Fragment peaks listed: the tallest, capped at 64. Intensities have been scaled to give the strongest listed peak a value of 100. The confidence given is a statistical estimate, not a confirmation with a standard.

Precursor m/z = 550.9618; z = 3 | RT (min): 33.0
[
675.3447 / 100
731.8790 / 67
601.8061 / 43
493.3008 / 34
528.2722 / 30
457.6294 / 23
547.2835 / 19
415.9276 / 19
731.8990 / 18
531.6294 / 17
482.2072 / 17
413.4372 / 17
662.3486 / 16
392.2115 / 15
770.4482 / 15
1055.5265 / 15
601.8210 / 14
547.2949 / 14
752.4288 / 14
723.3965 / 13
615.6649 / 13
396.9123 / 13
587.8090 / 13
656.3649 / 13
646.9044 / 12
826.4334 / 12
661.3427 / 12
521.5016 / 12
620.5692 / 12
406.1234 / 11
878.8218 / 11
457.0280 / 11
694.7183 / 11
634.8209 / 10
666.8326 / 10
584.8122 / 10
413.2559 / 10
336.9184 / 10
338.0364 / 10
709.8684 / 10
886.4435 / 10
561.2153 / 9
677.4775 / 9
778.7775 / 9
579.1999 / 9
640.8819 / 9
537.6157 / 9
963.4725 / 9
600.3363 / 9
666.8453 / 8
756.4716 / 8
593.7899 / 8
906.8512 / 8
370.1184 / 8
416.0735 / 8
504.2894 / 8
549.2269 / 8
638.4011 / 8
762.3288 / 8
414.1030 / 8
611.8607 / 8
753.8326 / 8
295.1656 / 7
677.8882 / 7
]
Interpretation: KQRFEHSAAFFLLG, fairly confident
Elemental formula: C78H115N21O19; Calculated mass: 1649.8678 Da; Intensity explained: 30%; Taxon: Mus musculus
Peak annotations:
b3	413.2559
b9++	528.2722
b10++	601.8061
b11-NH3++	666.8326
b11++	675.3447
b12++	731.8790
b6	826.4334
b9	1055.5265

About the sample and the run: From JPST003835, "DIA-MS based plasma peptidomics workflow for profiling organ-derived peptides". The sample was sourced from Mus musculus. The sample: material: cerebellum; extract: endogenous peptide extract. Which protease was used? None; the peptides were measured undigested. Mass spectrometer used: timsTOF HT.